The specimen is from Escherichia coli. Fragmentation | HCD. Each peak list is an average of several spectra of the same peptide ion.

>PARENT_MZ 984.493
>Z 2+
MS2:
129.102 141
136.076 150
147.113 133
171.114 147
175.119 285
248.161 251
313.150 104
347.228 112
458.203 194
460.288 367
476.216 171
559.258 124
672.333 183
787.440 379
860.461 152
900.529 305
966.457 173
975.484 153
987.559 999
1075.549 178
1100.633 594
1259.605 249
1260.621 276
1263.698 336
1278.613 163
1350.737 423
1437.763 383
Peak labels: 987.559 is y9, 1100.633 is y10, 1350.737 is y12, 1437.763 is y13, 787.440 is y7, 460.288 is y4, 1263.698 is y11, 900.529 is y8, 175.119 is y1, 975.484 is p-H2O++, 136.076 is imm Y
Possible identities:
  NGGSNTSSYLSLNNVTALR [99%]
Formula: C81H134N26O31 | Calculated mass: 1966.9708 Da | Matched intensity: 61% | Bonds covered: 9 of 18 | Protein match: Probable outer membrane usher protein EcpC (ecpC, P77802) | Position in protein: 186-204 | Taxon: Escherichia coli | Residues the ladder does not order: N1-T6, N13-V15, T16-L18